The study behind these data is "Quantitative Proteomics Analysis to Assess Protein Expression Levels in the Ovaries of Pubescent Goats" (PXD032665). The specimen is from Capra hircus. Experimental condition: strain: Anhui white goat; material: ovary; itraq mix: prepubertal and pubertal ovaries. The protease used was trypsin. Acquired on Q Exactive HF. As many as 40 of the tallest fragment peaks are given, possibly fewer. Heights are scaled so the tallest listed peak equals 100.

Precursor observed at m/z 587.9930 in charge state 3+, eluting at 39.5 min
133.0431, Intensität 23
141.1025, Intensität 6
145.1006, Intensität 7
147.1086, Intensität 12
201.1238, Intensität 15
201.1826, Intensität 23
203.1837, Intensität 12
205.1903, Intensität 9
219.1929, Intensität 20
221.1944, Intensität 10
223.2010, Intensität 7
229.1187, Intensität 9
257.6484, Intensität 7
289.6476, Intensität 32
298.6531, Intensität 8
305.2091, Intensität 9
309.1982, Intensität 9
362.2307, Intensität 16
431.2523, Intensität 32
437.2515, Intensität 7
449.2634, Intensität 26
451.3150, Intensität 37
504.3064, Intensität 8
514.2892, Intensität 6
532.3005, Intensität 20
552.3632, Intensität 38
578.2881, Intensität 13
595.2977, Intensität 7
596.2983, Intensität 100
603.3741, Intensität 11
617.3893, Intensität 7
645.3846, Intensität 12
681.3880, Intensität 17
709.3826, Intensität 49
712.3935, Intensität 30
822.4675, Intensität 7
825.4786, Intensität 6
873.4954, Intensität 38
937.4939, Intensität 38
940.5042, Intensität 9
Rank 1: (itraq8)-GSM(ox)ILDIC(cam)TK(itraq8) - secure
Monoisotopic mass: 1760.9626 Da
Explained intensity: 72%
Bonds covered: 9 of 9
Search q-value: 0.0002
Assigned peaks: 133.0431 (immonium C(cam)), 201.1238 (LD-CO internal), 229.1187 (LD internal), 305.2091 (intact tag), 362.2307 (b1), 431.2523 (b2-H2O), 449.2634 (b2), 451.3150 (y1), 532.3005 (b3-CH4SO), 552.3632 (y2), 578.2881 (b3-H2O), 596.2983 (b3), 645.3846 (b4-CH4SO), 681.3880 (a4), 709.3826 (b4), 712.3935 (y3), 822.4675 (b5), 825.4786 (y4), 873.4954 (b6-CH4SO), 937.4939 (b6), 940.5042 (y5)